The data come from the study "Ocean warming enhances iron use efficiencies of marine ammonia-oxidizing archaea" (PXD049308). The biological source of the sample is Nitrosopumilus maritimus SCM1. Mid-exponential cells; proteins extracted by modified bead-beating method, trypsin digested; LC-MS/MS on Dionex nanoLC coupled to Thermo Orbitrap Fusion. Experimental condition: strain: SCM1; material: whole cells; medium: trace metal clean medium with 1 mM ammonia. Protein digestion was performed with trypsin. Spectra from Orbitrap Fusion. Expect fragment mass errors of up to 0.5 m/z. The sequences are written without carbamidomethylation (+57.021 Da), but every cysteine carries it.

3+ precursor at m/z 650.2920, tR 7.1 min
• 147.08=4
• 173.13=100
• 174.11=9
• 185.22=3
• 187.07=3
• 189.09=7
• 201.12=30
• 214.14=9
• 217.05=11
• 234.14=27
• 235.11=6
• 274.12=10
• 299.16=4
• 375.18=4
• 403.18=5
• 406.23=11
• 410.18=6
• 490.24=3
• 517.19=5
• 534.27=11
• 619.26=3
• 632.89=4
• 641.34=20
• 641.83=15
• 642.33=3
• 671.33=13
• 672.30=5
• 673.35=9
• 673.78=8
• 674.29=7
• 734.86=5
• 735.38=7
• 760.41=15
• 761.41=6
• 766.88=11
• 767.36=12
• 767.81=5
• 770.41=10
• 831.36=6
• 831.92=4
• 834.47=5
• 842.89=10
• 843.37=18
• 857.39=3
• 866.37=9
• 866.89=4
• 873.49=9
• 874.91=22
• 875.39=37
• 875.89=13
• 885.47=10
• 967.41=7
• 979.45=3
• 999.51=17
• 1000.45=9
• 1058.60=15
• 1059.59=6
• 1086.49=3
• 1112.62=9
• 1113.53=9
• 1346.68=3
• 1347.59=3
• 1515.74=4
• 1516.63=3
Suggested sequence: TVSEGESM[Oxidation]LNDVHQGDSK [0.99]
Formula: C77H125N23O34S | Mass error: +3.2 ppm | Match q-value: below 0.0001 | Protein: DNA primase DnaG (dnaG, A9A2F9) | Position in protein: 133-150 | Taxon: Nitrosopumilus maritimus | Precursor neutral mass: 1947.854 Da | Residues whose order the peaks leave open: T1-V2, G5-E6, S7-M8, G15-D16
Peak labels: 173.13 = a(2) | 201.12 = b(2) | 234.14 = y(2) | 874.91 = y(16)²⁺ | 999.51 = y(9) | 671.33 = y(6) | 766.88 = y(14)²⁺ | 534.27 = y(5) | 406.23 = y(4) | 217.05 = y(2)-NH3 | 885.47 = y(8) | 770.41 = y(7) | 1000.45 = y(9) isotope | 1112.62 = y(10) | 673.78 = y(12)²⁺ | 831.36 = y(15)²⁺ | 517.19 = y(5)-NH3 | 147.08 = y(1) | 1347.59 = y(12) isotope | 1346.68 = y(12)